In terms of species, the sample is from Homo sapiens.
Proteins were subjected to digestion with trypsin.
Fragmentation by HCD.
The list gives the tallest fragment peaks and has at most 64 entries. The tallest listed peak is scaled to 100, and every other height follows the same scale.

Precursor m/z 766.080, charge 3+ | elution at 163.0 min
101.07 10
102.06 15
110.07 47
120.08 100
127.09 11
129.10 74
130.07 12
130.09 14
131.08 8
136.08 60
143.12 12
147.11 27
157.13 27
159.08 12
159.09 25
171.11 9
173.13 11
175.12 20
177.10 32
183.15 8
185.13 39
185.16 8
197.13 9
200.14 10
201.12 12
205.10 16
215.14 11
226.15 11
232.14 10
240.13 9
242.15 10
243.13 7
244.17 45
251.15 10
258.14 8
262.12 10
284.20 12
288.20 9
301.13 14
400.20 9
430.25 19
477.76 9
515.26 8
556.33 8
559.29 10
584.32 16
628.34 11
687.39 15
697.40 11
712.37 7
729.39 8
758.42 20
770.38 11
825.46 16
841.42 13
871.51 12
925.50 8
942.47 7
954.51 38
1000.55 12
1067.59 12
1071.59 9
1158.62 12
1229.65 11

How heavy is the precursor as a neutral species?
2295.218 Da [(m/z − 1.00728) × 3].

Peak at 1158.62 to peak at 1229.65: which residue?
Measured gap 71.03 versus residue mass 71.04: a match to alanine (A).

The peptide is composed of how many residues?
It has 20 residues.

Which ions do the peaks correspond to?
101.07 = immonium Q, 102.06 = immonium E, 110.07 = immonium H, 129.10 = y1-H2O, 130.09 = y1-NH3, 131.08 = int(AS-CO), 136.08 = immonium Y, 143.12 = int(AV-CO), 147.11 = y1, 157.13 = a2, 159.08 = int(AS), 159.09 = immonium W, 171.11 = int(AV), 185.13 = b2, 200.14 = int(AK), 215.14 = int(EL-CO), 226.15 = y2-H2O, 242.15 = int(LQ), 243.13 = int(EL), 244.17 = y2, 251.15 = int(HL), 284.20 = b3, 301.13 = int(YH), 400.20 = int(VYH), 430.25 = y3, 477.76 = b8^2, 515.26 = int(AKEW), 556.33 = a5, 559.29 = y4, 584.32 = b5, 687.39 = y5, 697.40 = b6, 758.42 = y6, 825.46 = b7, 871.51 = y7, 925.50 = y16^2, 954.51 = b8, 1000.55 = y8, 1067.59 = b9, 1071.59 = y9, 1158.62 = y10, 1229.65 = y11

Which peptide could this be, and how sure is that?
1. IAVYHLQELASAELAKEWPK	0.99

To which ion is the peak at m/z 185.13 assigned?
It is b2 at m/z 185.13: the first 2 residues (IA), charge 1+.